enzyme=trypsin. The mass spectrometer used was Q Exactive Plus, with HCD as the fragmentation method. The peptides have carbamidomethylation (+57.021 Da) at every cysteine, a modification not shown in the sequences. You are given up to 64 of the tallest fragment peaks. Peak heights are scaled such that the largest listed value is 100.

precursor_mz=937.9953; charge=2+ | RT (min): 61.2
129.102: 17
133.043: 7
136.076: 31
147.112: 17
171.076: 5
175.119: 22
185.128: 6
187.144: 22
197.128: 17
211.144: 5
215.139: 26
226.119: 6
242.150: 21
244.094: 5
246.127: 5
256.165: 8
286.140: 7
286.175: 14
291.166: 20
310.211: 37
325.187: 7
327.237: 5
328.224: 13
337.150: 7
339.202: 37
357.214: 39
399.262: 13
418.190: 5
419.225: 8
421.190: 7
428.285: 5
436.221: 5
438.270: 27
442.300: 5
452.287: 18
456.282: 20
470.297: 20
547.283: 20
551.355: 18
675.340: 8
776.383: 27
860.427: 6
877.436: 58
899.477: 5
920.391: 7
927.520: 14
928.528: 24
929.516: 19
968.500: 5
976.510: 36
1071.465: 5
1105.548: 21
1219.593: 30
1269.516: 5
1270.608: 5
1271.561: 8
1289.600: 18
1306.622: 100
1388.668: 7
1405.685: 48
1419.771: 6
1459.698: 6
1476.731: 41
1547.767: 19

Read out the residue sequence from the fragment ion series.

The precursor m/z of 937.9953 at charge 2+ translates to a neutral mass of 1873.976 Da.

y series from the C-terminal end, starting value H2O + H+ (19.018):
y1 147.112: +128.094 = K
y3 291.166: +144.054 = possibly G + S
y4 419.225: +128.059 = Q
y5 547.283: +128.058 = Q
y6 675.340: +128.057 = Q
y7 776.383: +101.043 = T
y8 877.436: +101.053 = T
y9 976.510: +99.074 = V
y10 1105.548: +129.038 = E
y11 1219.593: +114.045 = N
y12 1306.622: +87.029 = S
y13 1405.685: +99.063 = V
y14 1476.731: +71.046 = A
y15 1547.767: +71.036 = A
Gap from the last y ion to MH+: 327.22 = an unread stretch

Beginning at a proton (1.007), read the b ions from the N-terminus:
b2 215.139: +214.132 = possibly L/I + T
b3 328.224: +113.085 = L/I
b4 399.262: +71.038 = A
b5 470.297: +71.035 = A
b? 899.477: +429.180 = an unread stretch

From these steps alone: [gap 214.132]LAAVSNEVTTQQQ[gap 144.054]K. Any L could be I.

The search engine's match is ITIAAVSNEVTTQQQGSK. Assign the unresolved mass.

The gap of 214.132 is IT, calculated 214.132.
The gap of 144.054 is GS, calculated 144.053.
Total: 1873.975 Da calculated, 1873.976 Da from the precursor.

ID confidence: 0.99
Fragment ions:
* 1306.622 = y12+
* 877.436 = y8+
* 1405.685 = y13+
* 1476.731 = y14+
* 357.214 = internal-TIAA
* 310.211 = b3-H2O+
* 976.510 = y9+
* 1219.593 = y11+
* 776.383 = y7+
* 215.139 = b2+
* 187.144 = a2+
* 1105.548 = y10+
* 242.150 = internal-AAV
* 291.166 = y3+
* 470.297 = b5+
* 547.283 = y5+
* 1547.767 = y15+
* 551.355 = b6-H2O+
* 1289.600 = y12-NH3+
* 452.287 = b5-H2O+
* 147.112 = y1+
* 197.128 = b2-H2O+
* 129.102 = y1-H2O+
* 286.175 = internal-TIA
* 328.224 = b3+
* 399.262 = b4+
* 256.165 = internal-IAA
* 419.225 = y4+
* 675.340 = y6+
* 1388.668 = y13-NH3+
* 185.128 = internal-IA
* 1459.698 = y14-NH3+
* 442.300 = a5+
* 899.477 = b9+
* 244.094 = internal-NE